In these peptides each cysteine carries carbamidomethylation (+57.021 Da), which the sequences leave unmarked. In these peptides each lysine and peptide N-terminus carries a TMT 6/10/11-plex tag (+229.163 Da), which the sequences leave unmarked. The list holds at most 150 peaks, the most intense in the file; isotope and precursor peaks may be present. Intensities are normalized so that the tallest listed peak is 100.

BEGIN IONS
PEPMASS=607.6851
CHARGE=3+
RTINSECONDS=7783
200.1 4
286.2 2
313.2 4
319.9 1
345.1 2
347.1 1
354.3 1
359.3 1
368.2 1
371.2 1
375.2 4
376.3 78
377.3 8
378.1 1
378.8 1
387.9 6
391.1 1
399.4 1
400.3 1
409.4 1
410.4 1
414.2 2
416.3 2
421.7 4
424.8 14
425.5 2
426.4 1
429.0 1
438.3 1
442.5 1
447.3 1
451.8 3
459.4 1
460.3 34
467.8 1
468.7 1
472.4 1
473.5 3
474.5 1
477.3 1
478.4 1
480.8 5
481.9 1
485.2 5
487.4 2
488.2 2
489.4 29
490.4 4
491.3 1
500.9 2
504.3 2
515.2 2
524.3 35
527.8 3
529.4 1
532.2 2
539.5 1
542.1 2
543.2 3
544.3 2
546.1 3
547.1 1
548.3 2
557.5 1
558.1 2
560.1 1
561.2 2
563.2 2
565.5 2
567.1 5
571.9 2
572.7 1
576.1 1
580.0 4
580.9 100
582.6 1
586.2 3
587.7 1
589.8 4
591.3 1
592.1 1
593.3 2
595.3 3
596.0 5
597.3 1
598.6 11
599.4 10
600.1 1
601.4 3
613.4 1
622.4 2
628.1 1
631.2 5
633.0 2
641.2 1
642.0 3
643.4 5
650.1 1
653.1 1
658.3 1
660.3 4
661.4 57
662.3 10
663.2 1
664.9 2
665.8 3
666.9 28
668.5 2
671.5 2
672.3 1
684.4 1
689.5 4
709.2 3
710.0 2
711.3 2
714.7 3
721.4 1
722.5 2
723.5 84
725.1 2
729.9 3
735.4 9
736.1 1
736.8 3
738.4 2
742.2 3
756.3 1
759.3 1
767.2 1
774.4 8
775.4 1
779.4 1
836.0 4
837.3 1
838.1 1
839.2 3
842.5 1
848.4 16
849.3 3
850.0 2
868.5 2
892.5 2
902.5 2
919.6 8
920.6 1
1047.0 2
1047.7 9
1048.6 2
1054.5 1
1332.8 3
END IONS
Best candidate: TCMIIAQLGDIK, 99%
Precursor mass error: +1.6 ppm
Intensity explained: 68%
Bonds covered: 7 of 11
Source protein: Microtubule-associated protein (PAPYR_7982, A0ABQ8UH79)
Residues: 105-116
Organism: Paratrimastix pyriformis
Measured neutral mass: 1820.033 Da
Order not fixed by the main ion series: T1-I4, G9-D10
Labelled peaks: 376.3 -> y1+, 489.4 -> y2+, 661.4 -> y4+, 774.4 -> y5+, 487.4 -> y7++, 735.4 -> b4+, 848.4 -> b5+, 424.8 -> b5++, 919.6 -> b6+, 460.3 -> b6++, 1047.7 -> b7+, 524.3 -> b7++, 580.9 -> b8++, 1332.8 -> b10+, 666.9 -> b10++, 723.5 -> b11++, 643.4 -> y4-H2O+, 377.3 -> y1+ isotope, 490.4 -> y2+ isotope, 662.3 -> y4+ isotope, 775.4 -> y5+ isotope, 849.3 -> b5+ isotope, 920.6 -> b6+ isotope, 1048.6 -> b7+ isotope

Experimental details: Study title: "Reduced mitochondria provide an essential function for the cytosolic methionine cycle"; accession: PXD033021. Organism(s): Paratrimastix pyriformis. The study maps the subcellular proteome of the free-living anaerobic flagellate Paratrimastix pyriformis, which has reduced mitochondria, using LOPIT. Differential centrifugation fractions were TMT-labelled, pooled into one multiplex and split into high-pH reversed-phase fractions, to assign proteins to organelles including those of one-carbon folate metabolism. Experimental condition: material: cells; tmt channels: differential centrifugation subcellular fractions (LOPIT). Peptides were produced with trypsin as the protease. Spectra from Orbitrap Fusion, fragmentation method CID. Fragment tolerance: 0.5 m/z.